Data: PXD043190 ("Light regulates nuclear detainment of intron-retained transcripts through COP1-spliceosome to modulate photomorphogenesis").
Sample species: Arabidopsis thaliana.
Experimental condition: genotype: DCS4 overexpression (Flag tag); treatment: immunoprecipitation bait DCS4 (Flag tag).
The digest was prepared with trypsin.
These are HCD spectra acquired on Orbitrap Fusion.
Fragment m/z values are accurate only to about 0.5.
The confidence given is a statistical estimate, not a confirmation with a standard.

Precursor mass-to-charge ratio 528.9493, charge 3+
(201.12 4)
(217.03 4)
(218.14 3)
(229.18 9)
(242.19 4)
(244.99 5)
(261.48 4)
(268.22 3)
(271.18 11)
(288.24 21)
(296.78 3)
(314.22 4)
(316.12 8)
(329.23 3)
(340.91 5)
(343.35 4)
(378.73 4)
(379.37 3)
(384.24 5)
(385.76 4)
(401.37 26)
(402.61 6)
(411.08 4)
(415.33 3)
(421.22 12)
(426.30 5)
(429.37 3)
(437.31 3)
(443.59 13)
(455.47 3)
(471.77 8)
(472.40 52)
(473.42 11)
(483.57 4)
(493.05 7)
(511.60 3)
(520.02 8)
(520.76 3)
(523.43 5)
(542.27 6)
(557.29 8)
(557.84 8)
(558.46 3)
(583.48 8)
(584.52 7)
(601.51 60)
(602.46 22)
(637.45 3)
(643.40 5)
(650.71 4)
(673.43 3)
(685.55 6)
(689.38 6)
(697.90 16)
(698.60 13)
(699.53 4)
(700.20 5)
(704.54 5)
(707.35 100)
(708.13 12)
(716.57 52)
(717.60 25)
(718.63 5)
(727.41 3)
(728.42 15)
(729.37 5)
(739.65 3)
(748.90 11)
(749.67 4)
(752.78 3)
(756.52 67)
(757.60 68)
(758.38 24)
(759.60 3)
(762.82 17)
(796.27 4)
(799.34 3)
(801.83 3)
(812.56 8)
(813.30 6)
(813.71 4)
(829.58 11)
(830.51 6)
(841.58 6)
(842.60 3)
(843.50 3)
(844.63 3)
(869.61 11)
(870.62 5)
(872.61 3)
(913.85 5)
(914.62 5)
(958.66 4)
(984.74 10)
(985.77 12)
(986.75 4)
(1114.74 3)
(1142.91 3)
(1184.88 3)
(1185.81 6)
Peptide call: ATNRPSELDEAILR (firm, 99%)
Mods: none
Monoisotopic mass: 1583.8267 Da
Explained intensity: 55%
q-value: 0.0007
Residues whose order the peaks leave open: N3-S6, L13-R14
Identified fragments: y2 (288.24); y3 (401.37); y4-17 (455.47); y4 (472.40); y4 isotope (473.42); b10(2+) (557.29); y5-18 (583.48); y5 (601.51); y5 isotope (602.46); y12(2+) (707.35); y6 (716.57); y6 isotope (717.60); b7 (756.52); y13(2+) (757.60); y7 (829.58); y7 isotope (830.51); b8 (869.61); b8 isotope (870.62); y8 (958.66); b9 (984.74)